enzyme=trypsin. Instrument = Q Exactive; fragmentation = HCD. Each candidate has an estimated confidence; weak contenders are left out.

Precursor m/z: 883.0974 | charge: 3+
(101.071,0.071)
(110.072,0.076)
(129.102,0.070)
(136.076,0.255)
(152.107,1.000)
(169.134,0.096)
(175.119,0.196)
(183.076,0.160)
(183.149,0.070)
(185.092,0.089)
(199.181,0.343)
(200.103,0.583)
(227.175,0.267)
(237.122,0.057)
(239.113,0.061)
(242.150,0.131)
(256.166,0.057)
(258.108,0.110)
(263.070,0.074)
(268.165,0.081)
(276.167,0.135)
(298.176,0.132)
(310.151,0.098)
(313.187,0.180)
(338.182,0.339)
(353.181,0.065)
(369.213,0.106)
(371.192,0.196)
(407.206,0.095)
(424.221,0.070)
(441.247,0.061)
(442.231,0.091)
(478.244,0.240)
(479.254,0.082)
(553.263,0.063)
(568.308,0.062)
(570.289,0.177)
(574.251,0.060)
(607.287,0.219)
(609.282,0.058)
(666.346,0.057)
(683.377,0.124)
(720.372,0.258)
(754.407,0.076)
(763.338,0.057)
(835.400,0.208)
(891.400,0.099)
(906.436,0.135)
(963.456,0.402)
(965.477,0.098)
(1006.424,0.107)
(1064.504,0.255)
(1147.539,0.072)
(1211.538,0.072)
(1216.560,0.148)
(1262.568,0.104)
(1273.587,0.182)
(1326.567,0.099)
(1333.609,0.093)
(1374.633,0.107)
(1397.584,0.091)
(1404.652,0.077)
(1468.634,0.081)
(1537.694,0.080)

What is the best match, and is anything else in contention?
AQLQEIAQTK(cr)AADM(ox)TGADIEAMTR (firm)

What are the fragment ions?
175.119 -> y1 | 276.167 -> y2 | 407.206 -> y3 | 478.244 -> y4 | 607.287 -> y5 | 720.372 -> y6 | 835.400 -> y7 | 906.436 -> y8 | 963.456 -> y9 | 1064.504 -> y10 | 1211.538 -> y11 | 1326.567 -> y12 | 1468.634 -> y14 | 200.103 -> b2 | 313.187 -> b3 | 441.247 -> b4 | 570.289 -> b5 | 683.377 -> b6 | 754.407 -> b7 | 1147.539 -> y11-CH4SO | 1262.568 -> y12-CH4SO | 1333.609 -> y13-CH4SO | 1404.652 -> y14-CH4SO | 183.076 -> b2-NH3 | 424.221 -> b4-NH3 | 553.263 -> b5-NH3 | 666.346 -> b6-NH3 | 242.150 -> QL internal | 258.108 -> QE internal | 263.070 -> DM(ox) internal | 268.165 -> K(cr)A internal | 298.176 -> TK(cr) internal | 353.181 -> LQE-H2O internal | 369.213 -> TK(cr)A internal | 371.192 -> LQE internal | 442.231 -> QEIA internal | 101.071 -> Imm-Q

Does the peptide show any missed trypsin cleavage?
None present.

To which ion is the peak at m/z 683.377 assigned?
m/z 683.377 is assigned as b6, that is, the first 6 residues (AQLQEI), charge 1+.

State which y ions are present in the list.
y1, y2, y3, y4, y5, y6, y7, y8, y9, y10, y11, y12 and y14.